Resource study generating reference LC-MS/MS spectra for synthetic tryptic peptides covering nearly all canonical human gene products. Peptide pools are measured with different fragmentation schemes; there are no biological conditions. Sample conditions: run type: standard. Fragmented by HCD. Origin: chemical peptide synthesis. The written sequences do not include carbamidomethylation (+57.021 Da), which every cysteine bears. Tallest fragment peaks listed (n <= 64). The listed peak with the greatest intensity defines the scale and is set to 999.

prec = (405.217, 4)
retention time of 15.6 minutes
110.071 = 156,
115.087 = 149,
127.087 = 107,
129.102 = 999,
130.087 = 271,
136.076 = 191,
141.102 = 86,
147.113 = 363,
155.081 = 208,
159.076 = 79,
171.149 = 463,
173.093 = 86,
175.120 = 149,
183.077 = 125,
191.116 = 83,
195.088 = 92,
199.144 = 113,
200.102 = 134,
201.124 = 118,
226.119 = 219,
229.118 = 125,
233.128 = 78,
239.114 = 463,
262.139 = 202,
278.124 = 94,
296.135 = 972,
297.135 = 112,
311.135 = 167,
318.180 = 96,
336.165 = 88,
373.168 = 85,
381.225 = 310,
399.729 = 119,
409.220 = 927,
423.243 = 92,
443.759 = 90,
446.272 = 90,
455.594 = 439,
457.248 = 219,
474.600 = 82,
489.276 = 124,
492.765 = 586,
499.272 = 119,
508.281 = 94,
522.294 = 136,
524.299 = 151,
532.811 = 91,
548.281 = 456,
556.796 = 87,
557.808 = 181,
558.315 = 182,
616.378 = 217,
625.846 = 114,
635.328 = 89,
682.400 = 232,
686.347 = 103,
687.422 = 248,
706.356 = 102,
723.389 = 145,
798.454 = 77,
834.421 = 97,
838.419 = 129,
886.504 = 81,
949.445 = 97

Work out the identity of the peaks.
110.071 H immonium, 129.102 y1-H2O, 130.087 y1-NH3, 147.113 y1, 239.114 b2, 262.139 y2, 278.124 b3-H2O, 296.135 b3, 373.168 y3-NH3, 381.225 a4, 409.220 b4, 457.248 y8^2+, 492.765 y9^2+, 548.281 y10-NH3^2+, 556.796 y10^2+, 686.347 y6

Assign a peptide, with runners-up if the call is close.
THGLPQAARPQAQDK
How sure: 0.99